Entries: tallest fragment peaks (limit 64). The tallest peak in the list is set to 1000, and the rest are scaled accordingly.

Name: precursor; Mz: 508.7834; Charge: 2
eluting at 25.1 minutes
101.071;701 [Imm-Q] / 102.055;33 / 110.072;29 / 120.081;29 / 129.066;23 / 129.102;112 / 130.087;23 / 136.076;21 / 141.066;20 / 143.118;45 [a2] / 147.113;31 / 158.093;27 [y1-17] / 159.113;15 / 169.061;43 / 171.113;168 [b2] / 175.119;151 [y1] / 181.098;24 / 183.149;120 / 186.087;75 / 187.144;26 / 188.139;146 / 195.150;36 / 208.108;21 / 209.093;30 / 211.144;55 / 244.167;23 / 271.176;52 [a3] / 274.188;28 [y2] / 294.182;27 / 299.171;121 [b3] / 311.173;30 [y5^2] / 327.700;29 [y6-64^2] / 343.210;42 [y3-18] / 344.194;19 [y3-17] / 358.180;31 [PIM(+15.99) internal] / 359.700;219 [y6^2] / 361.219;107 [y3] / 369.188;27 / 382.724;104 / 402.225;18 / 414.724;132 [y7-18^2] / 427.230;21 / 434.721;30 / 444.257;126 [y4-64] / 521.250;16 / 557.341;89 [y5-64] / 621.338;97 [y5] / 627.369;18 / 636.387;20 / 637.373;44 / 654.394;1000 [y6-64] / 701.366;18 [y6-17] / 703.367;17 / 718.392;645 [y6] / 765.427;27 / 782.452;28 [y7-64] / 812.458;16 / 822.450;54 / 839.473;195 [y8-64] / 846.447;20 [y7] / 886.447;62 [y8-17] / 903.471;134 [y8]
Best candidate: IGQPIM(+15.99)SVR
Confidence: 99%
Theoretical neutral mass: 1015.5485 Da; Precursor error: +3.7 ppm; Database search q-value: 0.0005; Species: Drosophila melanogaster; Observed mass: 1015.552 Da

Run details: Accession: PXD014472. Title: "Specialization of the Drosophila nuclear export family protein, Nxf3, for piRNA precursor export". The sample comes from Drosophila melanogaster. Recorded for this sample: strain: w1118; material: ovary; genotype: wild type (control); time: 3-5 days old; treatment: Nxf3 immunoprecipitation; extract: anti-Nxf3 immunoprecipitate, on-bead trypsin digest. Digest: trypsin. Fragmentation: HCD; instrument: Q Exactive HF.